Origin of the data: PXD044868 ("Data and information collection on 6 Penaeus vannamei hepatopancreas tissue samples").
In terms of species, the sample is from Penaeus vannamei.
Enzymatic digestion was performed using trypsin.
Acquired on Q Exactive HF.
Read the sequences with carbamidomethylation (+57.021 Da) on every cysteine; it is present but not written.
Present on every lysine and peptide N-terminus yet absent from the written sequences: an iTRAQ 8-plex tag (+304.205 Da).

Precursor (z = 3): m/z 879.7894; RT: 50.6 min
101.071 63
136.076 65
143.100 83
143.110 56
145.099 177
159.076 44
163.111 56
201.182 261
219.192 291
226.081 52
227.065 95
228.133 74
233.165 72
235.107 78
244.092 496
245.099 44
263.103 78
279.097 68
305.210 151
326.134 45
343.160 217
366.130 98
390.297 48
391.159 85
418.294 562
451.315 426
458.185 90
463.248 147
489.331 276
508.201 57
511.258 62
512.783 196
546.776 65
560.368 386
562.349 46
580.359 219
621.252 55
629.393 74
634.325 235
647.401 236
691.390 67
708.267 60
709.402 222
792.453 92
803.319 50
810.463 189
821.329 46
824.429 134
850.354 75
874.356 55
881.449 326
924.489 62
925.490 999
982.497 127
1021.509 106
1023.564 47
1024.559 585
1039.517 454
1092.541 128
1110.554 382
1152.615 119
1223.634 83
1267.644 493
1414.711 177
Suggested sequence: IAASYDVQDFIAGTGDEEK
Confidence: 99%
Lower-ranked matches: n/a
Chemical formula: C102[13C]14H181N27[15N]2O40 | Mass error: +1.2 ppm | Explained intensity: 79% | Cleavages seen: 18 of 18 | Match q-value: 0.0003 | Observed mass: 2636.346 Da
Ion assignments:
101.071 63 imm(Q)
136.076 65 imm(Y)
143.100 83 none
143.110 56 none
145.099 177 none
159.076 44 internal AS
163.111 56 none
201.182 261 none
219.192 291 none
226.081 52 none
227.065 95 none
228.133 74 internal VQ
233.165 72 none
235.107 78 internal DF-CO
244.092 496 internal QD
245.099 44 none
263.103 78 internal DF
279.097 68 internal YD
305.210 151 tag ion
326.134 45 none
343.160 217 internal DVQ
366.130 98 internal SYD
390.297 48 a1
391.159 85 internal QDF
418.294 562 b1
451.315 426 y1
458.185 90 internal DVQD
463.248 147 none
489.331 276 b2
508.201 57 none
511.258 62 y7-H2O++
512.783 196 none
546.776 65 y8-H2O++
560.368 386 b3
562.349 46 y2-H2O
580.359 219 y2
621.252 55 none
629.393 74 b4-H2O
634.325 235 none
647.401 236 b4
691.390 67 y3-H2O
708.267 60 none
709.402 222 y3
792.453 92 b5-H2O
803.319 50 none
810.463 189 b5
821.329 46 none
824.429 134 y4
850.354 75 none
874.356 55 none
881.449 326 y5
924.489 62 none
925.490 999 b6
982.497 127 y6
1021.509 106 y7-H2O
1023.564 47 none
1024.559 585 b7
1039.517 454 y7
1092.541 128 y8-H2O
1110.554 382 y8
1152.615 119 b8
1223.634 83 y9
1267.644 493 b9
1414.711 177 b10